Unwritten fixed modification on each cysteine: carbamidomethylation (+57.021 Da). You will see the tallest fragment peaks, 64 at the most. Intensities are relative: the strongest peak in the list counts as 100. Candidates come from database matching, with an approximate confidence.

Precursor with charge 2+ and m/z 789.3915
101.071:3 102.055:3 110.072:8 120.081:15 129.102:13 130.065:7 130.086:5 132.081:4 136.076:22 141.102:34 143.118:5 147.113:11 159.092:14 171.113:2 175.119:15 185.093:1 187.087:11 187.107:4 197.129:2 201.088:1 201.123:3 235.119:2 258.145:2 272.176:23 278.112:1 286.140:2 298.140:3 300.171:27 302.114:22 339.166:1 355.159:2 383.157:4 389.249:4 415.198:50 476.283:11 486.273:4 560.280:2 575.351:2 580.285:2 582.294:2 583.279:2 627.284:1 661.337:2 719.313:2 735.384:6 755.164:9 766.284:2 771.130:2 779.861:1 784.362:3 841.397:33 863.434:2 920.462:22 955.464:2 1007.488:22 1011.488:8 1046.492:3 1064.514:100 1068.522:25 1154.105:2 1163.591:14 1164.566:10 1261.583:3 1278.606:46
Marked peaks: 101.07 is imm(Q), 159.09 is imm(W), 175.12 is y1, 187.11 is int(VS), 272.18 is a2, 300.17 is b2, 302.11 is int(WD), 389.25 is y3, 415.20 is b3, 476.28 is y4, 575.35 is y5, 582.29 is y11++, 735.38 is y6, 863.43 is y7, 920.46 is y8, 1007.49 is y9, 1046.49 is y10-H2O, 1064.51 is y10, 1163.59 is y11, 1261.58 is y12-NH3, 1278.61 is y12
Leading candidate: LWDVGSGQCVSTLR
ID confidence: 99%
Elemental formula: C67H108N20O22S
Monoisotopic mass: 1576.7668 Da
Precursor error: +1.1 ppm
Share of listed intensity explained: 59%
Protein match: Dynein assembly factor with WD repeat domains 1 (Tb08.29H22.320, Q57W14)
Residues: 290-303
Neutral mass: 1576.768 Da
Order taken from the database: L1-W2, T12-L13

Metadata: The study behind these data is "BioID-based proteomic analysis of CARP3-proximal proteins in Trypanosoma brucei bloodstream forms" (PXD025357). The analysed material came from Trypanosoma brucei. The sample: material: cells; time: bloodstream form. Proteolysis was carried out with trypsin. Instrument for these spectra: Q Exactive. The peak lists were processed by MaxQuant, which moves fragments of known charge to their 1+ m/z.